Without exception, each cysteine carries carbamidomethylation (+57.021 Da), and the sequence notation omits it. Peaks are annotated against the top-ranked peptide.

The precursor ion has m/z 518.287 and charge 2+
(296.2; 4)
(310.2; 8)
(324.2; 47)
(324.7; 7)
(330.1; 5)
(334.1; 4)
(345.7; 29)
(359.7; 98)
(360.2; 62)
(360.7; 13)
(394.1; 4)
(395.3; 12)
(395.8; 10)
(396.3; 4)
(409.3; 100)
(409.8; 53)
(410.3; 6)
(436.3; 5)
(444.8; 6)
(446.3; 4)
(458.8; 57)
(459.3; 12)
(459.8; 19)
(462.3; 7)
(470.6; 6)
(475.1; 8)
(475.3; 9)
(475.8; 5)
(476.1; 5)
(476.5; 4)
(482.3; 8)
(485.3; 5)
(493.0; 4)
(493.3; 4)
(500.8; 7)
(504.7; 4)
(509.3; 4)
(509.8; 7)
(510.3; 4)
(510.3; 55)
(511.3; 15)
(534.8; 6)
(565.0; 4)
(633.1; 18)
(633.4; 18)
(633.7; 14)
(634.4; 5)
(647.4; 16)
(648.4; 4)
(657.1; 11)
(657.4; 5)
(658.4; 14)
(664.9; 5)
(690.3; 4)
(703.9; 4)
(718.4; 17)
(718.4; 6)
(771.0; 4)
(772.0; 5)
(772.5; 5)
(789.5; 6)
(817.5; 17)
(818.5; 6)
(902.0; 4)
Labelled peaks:
  324.2 b6^2+
  359.7 b7^2+
  395.8 y8-H2O^2+
  409.3 b8^2+
  458.8 b9^2+
  482.3 a5
  493.3 b5-NH3
  510.3 b5
  511.3 b5 isotope
  647.4 b6
  648.4 b6 isotope
  690.3 a7
  718.4 b7
  789.5 a8
  817.5 b8
  818.5 b8 isotope
Rank 1: ARAPNHAVVT, near certain, 99%
Molecular formula: C44H74N16O13 | Monoisotopic mass: 1034.5621 Da | Matched intensity: 50% | Backbone bonds with an ion: 5 of 9 | From protein: Serotransferrin (TF, P02787) | Neutral mass: 1034.559 Da | Peptide ends: one end was not made by the enzyme

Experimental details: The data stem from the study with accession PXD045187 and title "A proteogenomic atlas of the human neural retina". Sample origin: Homo sapiens. Experimental condition: material: neural retina; clinical group: healthy (no visual impairment). Digestion protease: chymotrypsin. Spectrometer: timsTOF Pro 2. Expect fragment mass errors of up to 0.5 m/z.